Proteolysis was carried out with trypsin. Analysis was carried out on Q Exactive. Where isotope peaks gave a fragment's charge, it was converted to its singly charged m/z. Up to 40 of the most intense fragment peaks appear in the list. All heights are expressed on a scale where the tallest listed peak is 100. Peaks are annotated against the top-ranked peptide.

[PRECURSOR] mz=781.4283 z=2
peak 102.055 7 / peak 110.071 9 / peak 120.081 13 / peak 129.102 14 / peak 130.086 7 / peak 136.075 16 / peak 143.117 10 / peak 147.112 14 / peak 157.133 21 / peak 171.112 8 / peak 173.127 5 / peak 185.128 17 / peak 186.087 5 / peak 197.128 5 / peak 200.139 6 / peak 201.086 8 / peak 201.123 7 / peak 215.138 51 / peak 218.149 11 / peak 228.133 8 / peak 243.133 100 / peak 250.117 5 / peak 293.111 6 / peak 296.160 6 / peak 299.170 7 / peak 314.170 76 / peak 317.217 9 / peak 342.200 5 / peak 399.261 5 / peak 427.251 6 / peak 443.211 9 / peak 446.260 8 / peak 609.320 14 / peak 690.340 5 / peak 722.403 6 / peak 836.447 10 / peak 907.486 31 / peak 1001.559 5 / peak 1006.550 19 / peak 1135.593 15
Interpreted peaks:
y1 +K: 147.11
y2 +A: 218.15
y3 +V: 317.22
y4 +E: 446.26
y5 +Y: 609.32
y6 +L: 722.40
y7 +N: 836.45
y8 +A: 907.49
y9 +V: 1006.55
y10 +E: 1135.59
b2 +IE: 243.13
b3 +A: 314.17
b4 +L: 427.25
y1-18: 129.10
y1-17: 130.09
y2-18: 200.14
y2-17: 201.12
b3-18: 296.16
a2: 215.14
a4: 399.26
internal-VA-28: 143.12
internal-AL-28: 157.13
internal-VA: 171.11
internal-AL: 185.13
internal-AN: 186.09
internal-EA: 201.09
internal-NL: 228.13
internal-YE: 293.11
internal-ANL: 299.17
internal-LEV: 342.20
internal-EALE: 443.21
imm. E: 102.06
imm. Y: 136.08
Putative peptide: IEALEVANLYEVAK, 0.99
PTMs: none
Chemical formula: C71H116N16O23
Calculated mass: 1560.8399 Da
Precursor error: +1.4 ppm
Matched intensity: 92%
Bond coverage: 12 of 13
Stretches of unproven order: I1-E2